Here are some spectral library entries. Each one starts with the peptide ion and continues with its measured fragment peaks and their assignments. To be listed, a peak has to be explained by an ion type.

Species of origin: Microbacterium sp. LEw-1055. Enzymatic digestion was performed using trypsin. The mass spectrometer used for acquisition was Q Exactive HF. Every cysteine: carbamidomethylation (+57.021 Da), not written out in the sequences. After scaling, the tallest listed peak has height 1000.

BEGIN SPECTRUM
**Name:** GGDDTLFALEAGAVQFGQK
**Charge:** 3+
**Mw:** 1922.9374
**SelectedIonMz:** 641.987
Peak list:
* 143.118 <156> [int AV-CO]
* 147.113 <453> [y_1]
* 157.133 <219> [int AL-CO]
* 171.113 <147> [int AV]
* 185.129 <475> [int AL]
* 186.088 <146> [int GQ]
* 200.104 <149> [int AGA]
* 215.139 <493> [int TL]
* 219.113 <253> [int FA]
* 228.135 <475> [int VQ]
* 230.079 <188> [b_3]
* 240.135 <148> [y_4^2]
* 243.134 <233> [int LE]
* 258.146 <170> [y_2-NH3]
* 275.172 <158> [y_2]
* 299.174 <163> [int AVQ]
* 332.194 <787> [y_3]
* 333.155 <173> [int QFG]
* 345.104 <266> [b_4]
* 446.155 <155> [b_5]
* 479.261 <1000> [y_4]
* 590.293 <541> [y_5-NH3]
* 607.324 <585> [y_5]
* 706.390 <272> [y_6]
* 759.328 <167> [b_8-H2O]
* 777.424 <178> [y_7]
* 834.449 <676> [y_8]
* 905.481 <610> [y_9]
END SPECTRUM
How sure: almost certain, 99%

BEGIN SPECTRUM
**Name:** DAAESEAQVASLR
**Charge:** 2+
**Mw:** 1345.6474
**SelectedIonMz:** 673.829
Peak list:
* 159.077 <527> [a_2]
* 175.120 <469> [y_1]
* 187.071 <1000> [b_2]
* 201.086 <187> [int AE]
* 258.108 <276> [b_3]
* 446.271 <174> [y_4]
* 545.342 <143> [y_5]
* 744.441 <182> [y_7]
* 960.515 <295> [y_9]
END SPECTRUM
How sure: almost certain, 99%

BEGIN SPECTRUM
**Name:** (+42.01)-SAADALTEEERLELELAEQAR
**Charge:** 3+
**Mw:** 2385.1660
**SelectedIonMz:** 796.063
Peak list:
* 175.119 <346> [y_1]
* 183.076 <1000> [b_2-H2O]
* 201.087 <384> [b_2]
* 244.128 <62> [a_3]
* 246.156 <109> [y_2]
* 258.109 <613> [int EQ]
* 272.124 <420> [b_3]
* 369.139 <245> [b_4-H2O]
* 374.214 <241> [y_3]
* 387.152 <555> [b_4]
* 458.188 <424> [b_5]
* 503.256 <99> [y_4]
* 574.299 <362> [y_5]
* 687.374 <231> [y_6]
* 929.501 <110> [y_8]
END SPECTRUM
How sure: almost certain, 99%